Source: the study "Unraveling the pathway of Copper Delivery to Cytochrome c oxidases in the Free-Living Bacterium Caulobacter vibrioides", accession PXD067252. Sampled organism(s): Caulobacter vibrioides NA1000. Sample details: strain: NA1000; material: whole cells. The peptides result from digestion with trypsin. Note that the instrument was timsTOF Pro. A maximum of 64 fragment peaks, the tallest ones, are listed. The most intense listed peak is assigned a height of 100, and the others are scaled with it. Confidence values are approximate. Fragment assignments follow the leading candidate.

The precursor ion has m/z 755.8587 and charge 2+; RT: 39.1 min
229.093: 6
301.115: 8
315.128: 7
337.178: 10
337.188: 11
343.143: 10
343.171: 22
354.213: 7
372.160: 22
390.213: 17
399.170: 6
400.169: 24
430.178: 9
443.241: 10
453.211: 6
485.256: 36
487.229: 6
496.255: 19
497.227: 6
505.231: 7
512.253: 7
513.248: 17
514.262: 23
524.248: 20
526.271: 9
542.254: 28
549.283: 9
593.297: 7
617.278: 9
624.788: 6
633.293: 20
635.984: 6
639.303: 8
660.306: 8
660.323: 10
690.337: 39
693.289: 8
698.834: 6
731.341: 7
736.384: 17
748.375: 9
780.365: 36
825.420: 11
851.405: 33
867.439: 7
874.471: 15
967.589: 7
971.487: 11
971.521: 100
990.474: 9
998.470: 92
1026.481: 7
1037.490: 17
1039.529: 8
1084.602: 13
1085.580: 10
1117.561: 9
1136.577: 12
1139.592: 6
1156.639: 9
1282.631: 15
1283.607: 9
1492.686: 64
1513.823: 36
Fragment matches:
301.115 → int(QDG)
343.143 → b3
390.213 → y4
400.169 → b4
485.256 → a5
487.229 → y5-H2O
505.231 → y5
513.248 → b5
633.293 → y6
660.323 → b6
690.337 → y13++
731.341 → b7
780.365 → y7
851.405 → y8
998.470 → y9
1282.631 → y12
Shortlist: {"MPNGLFAFQDGTGR": "99%"}
Precursor mass error: -0.4 ppm; Explained intensity: 36%; Cleavages seen: 10 of 13; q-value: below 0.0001; Species: Caulobacter vibrioides